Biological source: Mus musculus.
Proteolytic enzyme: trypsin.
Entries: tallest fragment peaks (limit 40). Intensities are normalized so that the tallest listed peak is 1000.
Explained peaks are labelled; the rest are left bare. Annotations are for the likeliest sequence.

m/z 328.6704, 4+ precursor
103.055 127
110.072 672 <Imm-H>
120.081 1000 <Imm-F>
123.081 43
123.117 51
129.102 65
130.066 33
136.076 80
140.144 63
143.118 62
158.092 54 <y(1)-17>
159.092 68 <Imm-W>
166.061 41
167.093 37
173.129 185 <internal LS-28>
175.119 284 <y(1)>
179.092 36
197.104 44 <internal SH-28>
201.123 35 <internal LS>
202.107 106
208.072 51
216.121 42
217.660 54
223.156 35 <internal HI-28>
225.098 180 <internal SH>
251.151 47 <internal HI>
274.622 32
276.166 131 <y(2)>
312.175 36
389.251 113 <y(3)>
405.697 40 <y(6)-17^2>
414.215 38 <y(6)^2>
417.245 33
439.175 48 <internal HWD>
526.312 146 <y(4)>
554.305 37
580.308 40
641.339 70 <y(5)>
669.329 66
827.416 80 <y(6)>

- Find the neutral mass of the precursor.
  1310.652 Da, obtained as 4 × (m/z − 1.00728).

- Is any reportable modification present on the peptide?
  The answer is no.

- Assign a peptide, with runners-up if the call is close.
  FLSHWDHITR
Certainty: almost certain, 99%

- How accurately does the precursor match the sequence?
  Expected m/z 328.6703; deviation +0.4 ppm.

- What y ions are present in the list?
  y1, y2, y3, y4, y5 and y6.

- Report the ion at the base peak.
  mz=120.081; ion=Imm-F; description=the immonium ion of phenylalanine